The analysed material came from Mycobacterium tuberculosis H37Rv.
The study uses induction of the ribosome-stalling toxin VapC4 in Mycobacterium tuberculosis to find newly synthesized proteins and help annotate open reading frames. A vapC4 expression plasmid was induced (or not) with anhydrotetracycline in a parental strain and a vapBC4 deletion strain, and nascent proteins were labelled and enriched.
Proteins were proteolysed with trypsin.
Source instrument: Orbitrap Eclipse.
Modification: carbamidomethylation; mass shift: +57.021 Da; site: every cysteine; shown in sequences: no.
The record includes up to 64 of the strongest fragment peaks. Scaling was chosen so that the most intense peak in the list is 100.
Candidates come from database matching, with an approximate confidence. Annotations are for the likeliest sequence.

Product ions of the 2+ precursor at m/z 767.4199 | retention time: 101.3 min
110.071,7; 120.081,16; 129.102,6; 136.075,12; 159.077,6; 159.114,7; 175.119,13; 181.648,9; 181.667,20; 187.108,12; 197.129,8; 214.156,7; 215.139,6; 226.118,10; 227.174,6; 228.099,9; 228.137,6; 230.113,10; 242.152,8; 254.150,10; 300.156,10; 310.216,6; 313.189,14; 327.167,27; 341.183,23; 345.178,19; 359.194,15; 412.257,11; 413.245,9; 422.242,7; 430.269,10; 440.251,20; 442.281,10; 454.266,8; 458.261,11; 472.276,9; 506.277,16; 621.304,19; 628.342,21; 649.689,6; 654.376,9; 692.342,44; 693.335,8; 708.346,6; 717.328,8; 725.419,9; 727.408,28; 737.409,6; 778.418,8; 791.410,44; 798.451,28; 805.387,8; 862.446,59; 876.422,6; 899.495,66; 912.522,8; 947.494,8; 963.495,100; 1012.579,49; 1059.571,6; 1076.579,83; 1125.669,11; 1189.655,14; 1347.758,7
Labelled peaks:
y9 963.495
y10 1076.579
y9-CH4SO 899.495
y8 862.446
y10-CH4SO 1012.579
y7 791.410
y6 692.342
y7-CH4SO 727.408
y8-CH4SO 798.451
b4-H2O 327.167
y6-CH4SO 628.342
b5-H2O 440.251
y5 621.304
b4 345.178
y4 506.277
int. SGTI 359.194
y11 1189.655
y1 175.119
b2 187.108
b5 458.261
y11-CH4SO 1125.669
b3-H2O 226.118
y4-CH4SO 442.281
int. ADL 300.156
a5 430.269
b8-H2O 725.419
int. AVA 242.152
int. TI-H2O 197.129
a2 159.114
int. TI 215.139
int. IL 227.174
int. GT 159.077
Possible identities:
1. VSGTILTAVADLM(ox)AR (0.99)
Formula: C65H116N18O22S; Error: +1.3 ppm; Explained intensity: 73%; Backbone bonds with an ion: 10 of 14; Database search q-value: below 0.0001; Protein: Sulfite reductase [ferredoxin] (sir, P9WJ03); Residues: 353-367; Protein's organism: Mycobacterium tuberculosis; Neutral mass: 1532.825 Da